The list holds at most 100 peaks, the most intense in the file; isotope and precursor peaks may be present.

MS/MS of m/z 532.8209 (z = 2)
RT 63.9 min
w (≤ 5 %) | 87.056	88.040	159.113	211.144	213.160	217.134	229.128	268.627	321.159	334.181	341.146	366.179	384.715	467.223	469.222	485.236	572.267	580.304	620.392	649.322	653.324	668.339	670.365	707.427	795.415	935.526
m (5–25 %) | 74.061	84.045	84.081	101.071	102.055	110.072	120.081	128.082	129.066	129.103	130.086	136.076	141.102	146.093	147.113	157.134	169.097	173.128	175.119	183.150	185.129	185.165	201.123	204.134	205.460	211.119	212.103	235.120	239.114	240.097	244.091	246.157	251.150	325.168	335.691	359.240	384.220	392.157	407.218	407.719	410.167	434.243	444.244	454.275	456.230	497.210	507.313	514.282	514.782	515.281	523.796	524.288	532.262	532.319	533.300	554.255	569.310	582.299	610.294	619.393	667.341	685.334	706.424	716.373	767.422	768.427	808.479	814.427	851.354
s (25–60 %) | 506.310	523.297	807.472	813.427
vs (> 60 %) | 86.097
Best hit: ALLPHVLC[Propionamide]K (prob. 70%) or anything else (prob. 30%)
Fragment assignments: [(86.097, "immonium L/I"), (767.422, "y6"), (185.129, "b2"), (129.103, "y1-H2O"), (384.220, "y6 2+"), (110.072, "immonium H"), (84.081, "immonium K-NH3"), (157.134, "a2"), (147.113, "y1"), (335.691, "y5 2+"), (768.427, "y6 M+1"), (130.086, "y1-NH3"), (434.243, "y3"), (670.365, "y5"), (321.159, "y2")]

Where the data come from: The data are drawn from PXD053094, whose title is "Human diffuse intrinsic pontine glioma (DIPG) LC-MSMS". Organism of origin: Homo sapiens. Recorded for this sample: material: anti-Flag immunoprecipitate from whole-cell lysate; extract: Flag affinity pull-down, SDS-PAGE gel bands. Peptides were generated by digestion with trypsin. Fragment spectra were generated by HCD and measured on Q Exactive HF.